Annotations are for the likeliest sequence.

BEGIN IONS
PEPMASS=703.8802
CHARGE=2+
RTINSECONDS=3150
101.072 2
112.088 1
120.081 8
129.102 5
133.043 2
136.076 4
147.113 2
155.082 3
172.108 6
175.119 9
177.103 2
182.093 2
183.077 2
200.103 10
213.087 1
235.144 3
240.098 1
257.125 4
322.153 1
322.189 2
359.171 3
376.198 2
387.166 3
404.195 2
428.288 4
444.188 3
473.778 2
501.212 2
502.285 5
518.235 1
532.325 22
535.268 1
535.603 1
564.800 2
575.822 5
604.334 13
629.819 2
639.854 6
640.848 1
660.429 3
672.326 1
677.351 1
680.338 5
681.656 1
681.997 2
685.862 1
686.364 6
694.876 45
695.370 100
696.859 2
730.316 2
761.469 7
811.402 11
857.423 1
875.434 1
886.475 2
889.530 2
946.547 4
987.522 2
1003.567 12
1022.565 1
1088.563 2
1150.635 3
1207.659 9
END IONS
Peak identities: {"a1": 101.072, "imm(R-NH3)": 112.088, "imm(F)": 120.081, "a2": 172.108, "y1": 175.119, "b2-H2O": 182.093, "b2-NH3": 183.077, "b2": 200.103, "b3-NH3": 240.098, "b3": 257.125, "y2": 322.189, "a4": 376.198, "b4-NH3": 387.166, "b4": 404.195, "b5-NH3": 444.188, "y8++": 473.778, "b6-NH3": 501.212, "y9++": 502.285, "b6": 518.235, "y4": 532.325, "y10++": 575.822, "y11++": 604.334, "y12++": 639.854, "p-H2O++": 694.876, "p-NH3++": 695.370, "b8-NH3": 730.316, "y6": 761.469, "b9-H2O": 857.423, "b9": 875.434, "y7": 889.530, "y8": 946.547, "y9": 1003.567, "y10": 1150.635, "y11": 1207.659}
Sequence: QAGFGGQTKPIFR
Confidence: 0.99
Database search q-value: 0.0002
Protein: Rpl-41 (WBGene00097721, A0A454Y1K3)
Organism: Pristionchus pacificus
Order taken from the database: T8-K9, P10-I11

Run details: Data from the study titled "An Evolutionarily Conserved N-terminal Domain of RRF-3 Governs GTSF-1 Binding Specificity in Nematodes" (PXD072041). Species in the dataset: Caenorhabditis briggsae and Pristionchus pacificus. Recorded for this sample: material: whole animals (gravid adults); genotype: wild type; treatment: IgG control (rabbit IgG); time: adult; extract: immunoprecipitation. Digested with trypsin. Instrument: Q Exactive Plus (fragmentation by HCD).